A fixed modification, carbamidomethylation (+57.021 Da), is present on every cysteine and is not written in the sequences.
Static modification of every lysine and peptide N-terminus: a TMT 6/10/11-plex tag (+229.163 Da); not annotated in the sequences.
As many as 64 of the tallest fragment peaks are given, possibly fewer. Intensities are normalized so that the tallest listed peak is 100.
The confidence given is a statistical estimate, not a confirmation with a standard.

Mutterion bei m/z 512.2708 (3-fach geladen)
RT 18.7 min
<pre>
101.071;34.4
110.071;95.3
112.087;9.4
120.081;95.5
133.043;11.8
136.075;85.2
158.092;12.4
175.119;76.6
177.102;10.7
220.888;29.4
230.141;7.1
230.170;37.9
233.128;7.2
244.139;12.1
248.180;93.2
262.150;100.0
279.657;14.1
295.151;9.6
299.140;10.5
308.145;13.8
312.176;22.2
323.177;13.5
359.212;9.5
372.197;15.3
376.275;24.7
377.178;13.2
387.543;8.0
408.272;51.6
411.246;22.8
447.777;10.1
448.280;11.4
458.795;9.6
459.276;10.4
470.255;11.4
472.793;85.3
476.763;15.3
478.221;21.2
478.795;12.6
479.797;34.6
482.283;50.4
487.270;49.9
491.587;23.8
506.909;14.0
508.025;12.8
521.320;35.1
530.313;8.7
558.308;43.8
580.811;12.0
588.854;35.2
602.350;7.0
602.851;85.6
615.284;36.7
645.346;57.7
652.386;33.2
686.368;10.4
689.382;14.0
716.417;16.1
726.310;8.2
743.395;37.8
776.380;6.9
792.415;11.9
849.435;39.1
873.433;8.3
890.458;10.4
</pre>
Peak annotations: Imm-Q (101.071), Imm-H (110.071), Imm-R-NH3 (112.087), Imm-F (120.081), Imm-Y (136.075), y(1)-NH3 (158.092), y(1) (175.119), intact tag (230.170), y(2)-NH3 (295.151), y(2) (312.176), y(5)++ (323.177), b(1) (359.212), y(3) (411.246), a(2) (459.276), y(4) (482.283), b(2) (487.270), a(3) (530.313), b(3) (558.308), y(5) (645.346), b(4) (686.368), b(5) (743.395), y(6) (792.415), y(7) (849.435), b(6)-NH3 (873.433), b(6) (890.458)
Possible sequences:
1) EQAQGFYAVHR: firm
Molecular formula: C66[13C]4H104N19[15N]O19; Calculated monoisotopic mass: 1533.7891 Da; Backbone bonds with an ion: 10 of 10; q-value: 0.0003; Source protein: Nucleoside diphosphate kinase (ndk, A0A6P1ZEC6); Order taken from the database: none

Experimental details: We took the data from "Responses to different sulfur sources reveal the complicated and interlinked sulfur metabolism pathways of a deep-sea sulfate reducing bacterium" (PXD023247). Species of origin: Oceanidesulfovibrio marinus. Conditions of this sample: run type: fraction series; strain: CS1; material: cells. Peptides were generated by digestion with trypsin. Note that the data were acquired on Q Exactive Plus with HCD fragmentation.